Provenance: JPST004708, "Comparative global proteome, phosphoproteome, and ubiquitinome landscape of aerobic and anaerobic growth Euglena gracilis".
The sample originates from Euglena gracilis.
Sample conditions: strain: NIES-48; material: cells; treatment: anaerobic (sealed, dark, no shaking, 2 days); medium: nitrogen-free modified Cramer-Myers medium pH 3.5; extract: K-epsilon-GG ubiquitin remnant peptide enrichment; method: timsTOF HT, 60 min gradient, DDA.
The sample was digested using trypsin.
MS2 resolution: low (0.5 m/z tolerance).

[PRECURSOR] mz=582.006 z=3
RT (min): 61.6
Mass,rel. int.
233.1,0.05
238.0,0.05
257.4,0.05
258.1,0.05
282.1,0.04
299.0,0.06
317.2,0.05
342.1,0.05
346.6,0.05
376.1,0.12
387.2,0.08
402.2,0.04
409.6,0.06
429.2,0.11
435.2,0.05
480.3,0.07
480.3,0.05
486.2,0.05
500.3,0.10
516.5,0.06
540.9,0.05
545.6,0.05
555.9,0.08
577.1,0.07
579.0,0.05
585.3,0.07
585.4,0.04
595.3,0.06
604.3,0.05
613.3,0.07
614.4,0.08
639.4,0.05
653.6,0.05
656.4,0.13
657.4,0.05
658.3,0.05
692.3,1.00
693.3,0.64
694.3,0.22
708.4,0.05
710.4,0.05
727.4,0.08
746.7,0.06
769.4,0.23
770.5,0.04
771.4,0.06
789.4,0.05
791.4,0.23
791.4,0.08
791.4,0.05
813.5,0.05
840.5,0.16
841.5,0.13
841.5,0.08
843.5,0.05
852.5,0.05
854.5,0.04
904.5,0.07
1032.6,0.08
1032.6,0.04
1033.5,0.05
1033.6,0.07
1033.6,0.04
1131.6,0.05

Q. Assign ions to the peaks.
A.
mz,ion
317.2,y3 +LGK
480.3,y4 +Y
595.3,y5 +D
692.3,y6 +P
791.4,y7 +V
904.5,y8 +L
1032.6,y10 +GA
429.2,b4
500.3,b5 +A
613.3,b6 +I
769.4,b8 +VG
840.5,b9 +A
376.1,b8-H2O^2+
614.4,y12-NH3^2+ or y12-H2O^2+
770.5,b8 M+1

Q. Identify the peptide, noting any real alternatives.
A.
1. LAMLAIVGALVPDYLGK: 0.99

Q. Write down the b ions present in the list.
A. b4, b5, b6, b8 and b9.

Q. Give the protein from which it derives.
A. Chloroplast light-harvesting complex I protein Lhca1 (A4QPI5), residues 397 to 413.

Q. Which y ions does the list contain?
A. y3, y4, y5, y6, y7, y8 and y10.

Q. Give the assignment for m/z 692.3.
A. m/z 692.3 corresponds to y6, i.e. the last 6 residues (PDYLGK), charge 1+.